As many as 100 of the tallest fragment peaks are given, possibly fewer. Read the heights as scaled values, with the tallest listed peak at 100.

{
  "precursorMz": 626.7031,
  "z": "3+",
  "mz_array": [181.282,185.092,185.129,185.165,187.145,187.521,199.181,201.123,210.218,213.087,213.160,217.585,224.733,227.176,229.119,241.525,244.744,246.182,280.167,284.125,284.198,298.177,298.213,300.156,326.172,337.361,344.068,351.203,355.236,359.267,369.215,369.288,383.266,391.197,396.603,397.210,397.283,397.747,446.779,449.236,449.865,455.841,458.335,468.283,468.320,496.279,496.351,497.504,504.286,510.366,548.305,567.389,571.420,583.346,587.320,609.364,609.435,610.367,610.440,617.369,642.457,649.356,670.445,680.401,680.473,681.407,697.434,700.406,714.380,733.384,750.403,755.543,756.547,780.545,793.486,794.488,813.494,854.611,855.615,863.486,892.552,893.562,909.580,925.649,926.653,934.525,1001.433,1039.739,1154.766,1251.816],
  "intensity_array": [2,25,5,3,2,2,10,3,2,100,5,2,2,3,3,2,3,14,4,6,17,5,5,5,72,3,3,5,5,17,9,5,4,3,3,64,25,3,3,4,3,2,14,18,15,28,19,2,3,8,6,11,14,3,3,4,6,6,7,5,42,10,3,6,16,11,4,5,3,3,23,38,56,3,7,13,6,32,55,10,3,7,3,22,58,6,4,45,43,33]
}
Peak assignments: 449.236 y4, 548.305 y5 +V, 649.356 y6 +T, 750.403 y7 +T, 863.486 y8 +I, 934.525 y9 +A, 227.176 b2 +II, 504.286 b4 +NY, 617.369 b5 +L, 733.384 y7-NH3, 813.494 b7-H2O, 199.181 a2
Likeliest peptide: IINYLLTLAITTVTNSK
Conf.: fairly confident, 90%
Modifications: none | Calculated mass: 1877.0874 Da | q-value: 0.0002 | Source protein: 26S proteasome regulatory subunit RPN2 (RPN2, P32565) | Species: Saccharomyces cerevisiae | Measured neutral mass: 1877.087 Da

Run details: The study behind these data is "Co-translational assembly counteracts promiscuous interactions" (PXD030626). Taxon: Saccharomyces cerevisiae. The proteins had been digested by trypsin. Tandem mass spectra were obtained on Orbitrap Fusion Lumos. The software merged each recognised isotope cluster into one peak at charge 1.